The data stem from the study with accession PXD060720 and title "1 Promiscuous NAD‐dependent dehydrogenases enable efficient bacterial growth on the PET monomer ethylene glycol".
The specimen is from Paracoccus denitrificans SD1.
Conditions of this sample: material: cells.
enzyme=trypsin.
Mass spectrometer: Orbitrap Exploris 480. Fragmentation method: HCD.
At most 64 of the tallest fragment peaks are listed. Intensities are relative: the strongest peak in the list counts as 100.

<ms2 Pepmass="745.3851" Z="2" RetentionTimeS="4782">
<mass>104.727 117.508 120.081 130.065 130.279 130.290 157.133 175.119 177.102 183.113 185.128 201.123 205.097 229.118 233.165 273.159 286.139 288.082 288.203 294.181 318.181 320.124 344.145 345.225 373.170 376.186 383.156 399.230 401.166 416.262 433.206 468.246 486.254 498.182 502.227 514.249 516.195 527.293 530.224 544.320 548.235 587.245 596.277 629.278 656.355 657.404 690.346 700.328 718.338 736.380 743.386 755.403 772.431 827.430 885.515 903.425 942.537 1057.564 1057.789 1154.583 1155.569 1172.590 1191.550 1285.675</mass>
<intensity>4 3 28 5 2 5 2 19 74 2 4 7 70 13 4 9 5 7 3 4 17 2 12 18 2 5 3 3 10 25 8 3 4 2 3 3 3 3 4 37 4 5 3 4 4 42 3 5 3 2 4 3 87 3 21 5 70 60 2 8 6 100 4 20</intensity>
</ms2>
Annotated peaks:
* 175.119 = y1
* 288.203 = y2
* 345.225 = y3
* 416.262 = y4
* 544.320 = y5
* 657.404 = y6
* 772.431 = y7
* 885.515 = y8
* 942.537 = y9
* 1057.564 = y10
* 1172.590 = y11
* 1285.675 = y12
* 205.097 = b2
* 318.181 = b3
* 433.206 = b4
* 548.235 = b5
* 718.338 = b7
* 527.293 = y5-NH3
* 755.403 = y7-NH3
* 1154.583 = y11-H2O
* 1155.569 = y11-NH3
* 530.224 = b5-H2O
* 587.245 = b6-H2O
* 700.328 = b7-H2O
* 177.102 = a2
* 690.346 = a7
* 736.380 = precursor-H2O++
* 201.123 = internal LD-CO
* 229.118 = internal LD
* 286.139 = internal N(+0.98)GL
* 288.082 = internal DN(+0.98)G
* 344.145 = internal LDN(+0.98)
* 376.186 = internal FLD
* 401.166 = internal LDN(+0.98)G
* 120.081 = immonium F
What it could be:
1) GFLDN(+0.98)GLDIQAGIR (99%)
Mods: deamidation on N5
Elemental formula: C65H104N18O22
Theoretical neutral mass: 1488.7573 Da
Share of listed intensity explained: 89%
Bond coverage: 12 of 13
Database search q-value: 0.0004
Source protein: TonB-dependent receptor (Pden_1368, A1B1S5)
Residues: 364-377
Measured neutral mass: 1488.756 Da